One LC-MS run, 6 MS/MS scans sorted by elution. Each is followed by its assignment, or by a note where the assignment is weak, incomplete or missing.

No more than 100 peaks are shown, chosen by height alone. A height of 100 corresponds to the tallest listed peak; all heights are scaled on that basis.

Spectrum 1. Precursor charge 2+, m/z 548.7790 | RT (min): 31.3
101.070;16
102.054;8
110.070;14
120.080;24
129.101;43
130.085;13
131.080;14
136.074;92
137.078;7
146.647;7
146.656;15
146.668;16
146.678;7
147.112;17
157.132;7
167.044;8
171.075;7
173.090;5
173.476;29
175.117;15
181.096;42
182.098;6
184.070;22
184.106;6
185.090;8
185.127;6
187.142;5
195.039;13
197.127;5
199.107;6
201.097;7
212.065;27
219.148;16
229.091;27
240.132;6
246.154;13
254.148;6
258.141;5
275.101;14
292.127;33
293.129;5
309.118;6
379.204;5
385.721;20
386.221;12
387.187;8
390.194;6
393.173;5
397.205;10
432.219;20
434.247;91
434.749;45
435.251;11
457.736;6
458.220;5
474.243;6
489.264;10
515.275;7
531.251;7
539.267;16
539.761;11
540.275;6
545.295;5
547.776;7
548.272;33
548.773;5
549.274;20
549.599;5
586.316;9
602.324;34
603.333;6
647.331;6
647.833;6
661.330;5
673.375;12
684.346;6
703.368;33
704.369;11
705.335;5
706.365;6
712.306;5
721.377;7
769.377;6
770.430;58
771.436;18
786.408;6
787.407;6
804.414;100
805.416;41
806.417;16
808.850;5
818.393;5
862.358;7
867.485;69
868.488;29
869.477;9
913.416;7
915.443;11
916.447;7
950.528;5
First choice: YQTTGIGEAR with an M+1 precursor (confident)
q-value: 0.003; Source protein: Syntaxin-binding 2-like protein (ROHU_012979, A0A498L8H8); Species: Labeo rohita
What each peak is: y8 804.414, Imm-Y 136.074, y8 13C 805.416, y6 602.324, precursor++ 548.272, b2 292.127, y7 703.368, y4 432.219, y8 13C2 806.417, precursor-H2O++ 539.267, Imm-Q 101.070, y1 175.117, b2-NH3 275.101, y2 246.154, y9-NH3 915.443, precursor-NH3++ 539.761, y7 13C 704.369, Imm-E 102.054, Imm-Y 13C 137.078, y9-NH3 13C 916.447, y9-H2O++ 457.736, y8-H2O 13C 787.407, y8-H2O 786.408, y6 13C 603.333, precursor++ 13C 548.773, y9-NH3++ 458.220, y5 545.295, b3 393.173, b2 13C 293.129

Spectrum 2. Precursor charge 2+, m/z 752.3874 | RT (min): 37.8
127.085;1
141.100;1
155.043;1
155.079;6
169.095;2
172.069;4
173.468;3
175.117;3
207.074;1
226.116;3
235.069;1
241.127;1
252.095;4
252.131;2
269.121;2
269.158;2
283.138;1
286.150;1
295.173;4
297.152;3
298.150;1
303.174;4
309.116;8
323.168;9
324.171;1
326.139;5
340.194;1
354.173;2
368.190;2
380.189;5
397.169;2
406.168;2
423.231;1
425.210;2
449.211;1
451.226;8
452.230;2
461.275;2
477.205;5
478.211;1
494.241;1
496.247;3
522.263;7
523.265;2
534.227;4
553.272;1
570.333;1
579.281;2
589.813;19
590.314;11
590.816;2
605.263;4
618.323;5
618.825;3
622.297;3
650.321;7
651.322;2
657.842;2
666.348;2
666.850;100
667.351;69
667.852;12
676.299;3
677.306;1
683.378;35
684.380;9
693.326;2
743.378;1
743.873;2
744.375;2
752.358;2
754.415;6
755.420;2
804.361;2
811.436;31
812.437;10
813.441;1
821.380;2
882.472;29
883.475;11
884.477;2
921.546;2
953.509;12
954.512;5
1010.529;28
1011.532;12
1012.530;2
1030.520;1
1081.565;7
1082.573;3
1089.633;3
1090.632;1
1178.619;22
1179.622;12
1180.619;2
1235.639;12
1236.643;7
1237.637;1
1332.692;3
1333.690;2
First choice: GNPGPAGAAGAP(+15.99)GPIGAR (fairly confident)
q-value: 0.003
What each peak is: y16++ 666.850, y16++ 13C 667.351, y7 683.378, y9 811.436, y10 882.472, y12 1010.529, y14 1178.619, y14++ 589.813, y16++ 13C2 667.852, y12 13C 1011.532, y15 1235.639, y14 13C 1179.622, y11 953.509, y14++ 13C 590.314, y10 13C 883.475, y9 13C 812.437, y7 13C 684.380, internal PGPA 323.168, b4-NH3 309.116, internal PGPAGA 451.226, y15 13C 1236.643, y13 1081.565, y8 754.415, internal PG 155.079, y15++ 618.323, b6-NH3 477.205, internal PGPAG 380.189, y11 13C 954.512, b7-NH3 534.227, b2 172.069, b3-NH3 252.095, b8-NH3 605.263, y3 303.174, internal PAGA 297.152, y13 13C 1082.573, internal GPA 226.116, y16 1332.692, y1 175.117, y15++ 13C 618.825, b9-NH3 676.299, precursor-NH3++ 743.873, b11 821.380, internal PAGAA 368.190, internal PAGAAG 425.210, b5-NH3 406.168, y7-NH3 666.348, y8 13C 755.420, internal PA 169.095, y14++ 13C2 590.816, b9 693.326, y12 13C2 1012.530, b3 269.121, internal PGP 252.131, b11-NH3 804.361, internal PGPAGA 13C 452.230, y14 13C2 1180.619, precursor-NH3++ 13C 744.375, y16 13C 1333.690, y10 13C2 884.477, precursor-H2O++ 743.378, internal GPAG 283.138, internal PG-CO 127.085, b6-NH3 13C 478.211, internal PA-CO 141.100, b2-NH3 155.043, internal PGPA 13C 324.171, y6 570.333, y15 13C2 1237.637, a3 241.127, y9 13C2 813.441, b9-NH3 13C 677.306, y3-NH3 286.150

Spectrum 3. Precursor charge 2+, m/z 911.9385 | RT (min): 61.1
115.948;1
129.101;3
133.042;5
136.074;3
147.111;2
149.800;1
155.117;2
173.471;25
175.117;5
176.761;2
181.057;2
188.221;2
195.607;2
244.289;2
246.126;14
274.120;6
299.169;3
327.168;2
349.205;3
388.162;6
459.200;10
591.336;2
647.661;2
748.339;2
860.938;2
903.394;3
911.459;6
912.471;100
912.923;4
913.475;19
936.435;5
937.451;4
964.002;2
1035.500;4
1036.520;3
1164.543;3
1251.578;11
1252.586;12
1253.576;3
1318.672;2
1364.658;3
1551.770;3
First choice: C(+57.02)INALSEVC(+57.02)GQEITTK (confident)
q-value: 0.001
What each peak is: a2 246.126, y11 13C 1252.586, y11 1251.578, b4 459.200, b2 274.120, b3 388.162, y8 936.435, a1 133.042, y9 1035.500, y12 1364.658, y3 349.205, y1-H2O 129.101, y10 1164.543, internal INA 299.169, y5 591.336, y1 147.111

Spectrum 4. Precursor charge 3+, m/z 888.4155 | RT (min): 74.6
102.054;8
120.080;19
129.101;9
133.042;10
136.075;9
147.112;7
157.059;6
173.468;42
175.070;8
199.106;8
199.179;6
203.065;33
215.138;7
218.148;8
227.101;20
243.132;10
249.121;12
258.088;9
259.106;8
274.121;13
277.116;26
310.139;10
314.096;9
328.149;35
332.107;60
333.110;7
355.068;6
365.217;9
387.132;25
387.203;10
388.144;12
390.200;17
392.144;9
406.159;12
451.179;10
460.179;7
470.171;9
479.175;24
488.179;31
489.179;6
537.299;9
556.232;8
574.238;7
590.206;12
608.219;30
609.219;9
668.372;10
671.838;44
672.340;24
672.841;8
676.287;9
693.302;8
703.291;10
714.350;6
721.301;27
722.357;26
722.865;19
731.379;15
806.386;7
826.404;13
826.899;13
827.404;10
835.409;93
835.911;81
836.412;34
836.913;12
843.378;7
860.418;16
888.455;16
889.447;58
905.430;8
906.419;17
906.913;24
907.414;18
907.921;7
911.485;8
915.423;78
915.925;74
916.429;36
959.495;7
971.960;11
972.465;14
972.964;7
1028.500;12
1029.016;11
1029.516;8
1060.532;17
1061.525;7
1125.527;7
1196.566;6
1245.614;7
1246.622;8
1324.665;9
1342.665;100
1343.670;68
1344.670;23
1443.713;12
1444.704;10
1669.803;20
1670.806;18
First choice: SDEFELIC(+57.02)PETPGQTVEH(+57.02)TAFAK (fairly confident)
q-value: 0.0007
What each peak is: y12 1342.665, y15++ 835.409, y15++ 13C 835.911, y16++ 915.423, y16++ 13C 915.925, y12 13C 1343.670, b3 332.107, y12++ 671.838, y16++ 13C2 916.429, internal PET 328.149, y15++ 13C2 836.412, b2 203.065, internal C(+57.02)PET 488.179, b5 608.219, b6 721.301, internal EF 277.116, y13++ 722.357, internal C(+57.02)PE 387.132, y16-NH3++ 906.913, b4 479.175, y12++ 13C 672.340, y12 13C2 1344.670, y15 1669.803, internal PE 227.101, y13++ 13C 722.865, Imm-F 120.080, y15 13C 1670.806, y16-NH3++ 13C 907.414, internal FEL 390.200, y16-H2O++ 906.419, y9 1060.532, y7 860.418, y6 731.379, y17++ 13C 972.465, internal IC(+57.02) 274.121, y15-H2O++ 13C 826.899, y15-H2O++ 826.404, y15++ 13C3 836.913, y13 1443.713, internal EF-CO 249.121, internal EFE 406.159, y18++ 1028.500, b5-H2O 590.206, y17++ 971.960, internal EL 243.132, Imm-C(cam) 133.042, internal LIC(+57.02) 387.203, b6-H2O 703.291, y13 13C 1444.704, a4 451.179, y15-H2O++ 13C2 827.404, internal PET-H2O 310.139, y12-H2O 1324.665, b3-H2O 314.096, b5 13C 609.219, y1-H2O 129.101, internal DEF 392.144, internal C(+57.02)P 258.088, y5 537.299, y3 365.217, internal EF-H2O 259.106, a2 175.070, y12++ 13C2 672.841, y2 218.148, a6 693.302, Imm-E 102.054, y11 13C 1246.622, internal TP 199.106, y11 1245.614, y8 959.495, y17++ 13C2 972.964, y1 147.112, y16-NH3++ 13C2 907.921, b3 13C 333.110, internal EL-CO 215.138, y6-NH3 714.350, internal C(+57.02)PET 13C 489.179

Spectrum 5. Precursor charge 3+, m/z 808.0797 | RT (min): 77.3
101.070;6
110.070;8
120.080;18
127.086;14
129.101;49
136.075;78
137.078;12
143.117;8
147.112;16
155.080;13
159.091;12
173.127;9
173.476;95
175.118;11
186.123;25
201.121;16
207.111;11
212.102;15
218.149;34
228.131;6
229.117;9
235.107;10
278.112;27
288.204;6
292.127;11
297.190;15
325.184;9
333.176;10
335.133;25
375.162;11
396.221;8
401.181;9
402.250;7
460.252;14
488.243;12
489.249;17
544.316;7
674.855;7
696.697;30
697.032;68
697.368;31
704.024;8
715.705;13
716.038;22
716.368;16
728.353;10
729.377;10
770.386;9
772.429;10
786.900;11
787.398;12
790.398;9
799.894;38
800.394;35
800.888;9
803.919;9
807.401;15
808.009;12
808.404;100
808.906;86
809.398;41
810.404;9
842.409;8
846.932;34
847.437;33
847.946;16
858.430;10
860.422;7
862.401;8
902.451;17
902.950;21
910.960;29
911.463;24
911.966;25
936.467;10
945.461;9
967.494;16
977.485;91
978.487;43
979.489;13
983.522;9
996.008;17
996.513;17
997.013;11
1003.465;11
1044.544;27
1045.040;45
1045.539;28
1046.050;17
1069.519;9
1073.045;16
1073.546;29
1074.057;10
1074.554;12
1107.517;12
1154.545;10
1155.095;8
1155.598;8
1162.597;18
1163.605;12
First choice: (+43.01)-AYGPGLQSSGLSVGKPAEFTVDAK (leaning)
What each peak is: y9 977.485, Imm-Y 136.075, y21+++ 13C 697.032, y1-H2O 129.101, y21++ 13C 1045.040, y9 13C 978.487, y17++ 846.932, y2 218.149, y17++ 13C 847.437, y21+++ 13C2 697.368, y21+++ 696.697, y18++ 910.960, y22++ 13C 1073.546, y21++ 13C2 1045.539, b2 278.112, y21++ 1044.544, b3 335.133, y18++ 13C2 911.966, y18++ 13C 911.463, y22+++ 13C 716.038, y18-NH3++ 13C 902.950, Imm-F 120.080, y11 1162.597, y18-NH3++ 902.451, b20++ 13C 996.513, y21++ 13C3 1046.050, b20++ 996.008, y9++ 489.249, y22+++ 13C2 716.368, y19++ 967.494, y22++ 1073.045, y1 147.112, y2-NH3 201.121, internal KPA 297.190, internal GPG 212.102, y9 13C2 979.489, y22+++ 715.705, Imm-Y 13C 137.078, y22++ 13C3 1074.554, y11 13C 1163.605, internal YGPG 375.162, b20++ 13C2 997.013, y22++ 13C2 1074.057, b19-H2O++ 936.467, y3 333.176, internal GPGL 325.184, b19++ 945.461, internal PGLQ 396.221, y13++ 674.855, Imm-Q 101.070

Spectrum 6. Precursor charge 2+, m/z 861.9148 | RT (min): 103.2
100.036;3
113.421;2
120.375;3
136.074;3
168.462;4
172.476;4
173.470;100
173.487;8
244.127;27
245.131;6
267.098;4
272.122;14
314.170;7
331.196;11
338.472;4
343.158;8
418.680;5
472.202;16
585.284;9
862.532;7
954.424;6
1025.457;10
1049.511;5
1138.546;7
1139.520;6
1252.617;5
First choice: (+57.02)-DVAELLAEMTFDPSK (leaning)
What each peak is: a2 244.127, b4 472.202, b2 272.122, y3 331.196, y9 1025.457, b5 585.284, b3 343.158, y3-NH3 314.170, y10 1138.546, y8 954.424, a2 13C 245.131

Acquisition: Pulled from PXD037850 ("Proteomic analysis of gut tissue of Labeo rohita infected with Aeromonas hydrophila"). The analysed material came from Labeo rohita. SDS lysis, FASP trypsin digestion, C18 tip cleanup; 1 ug peptides on Easy-nLC 1200 with Orbitrap Fusion, 120 min gradient, DDA, label-free quantification. The sample: material: intestine tissue; treatment: vehicle (PBS injection); time: 48 hours post infection. Proteins were digested with trypsin. Fragmentation: HCD; instrument: Orbitrap Fusion.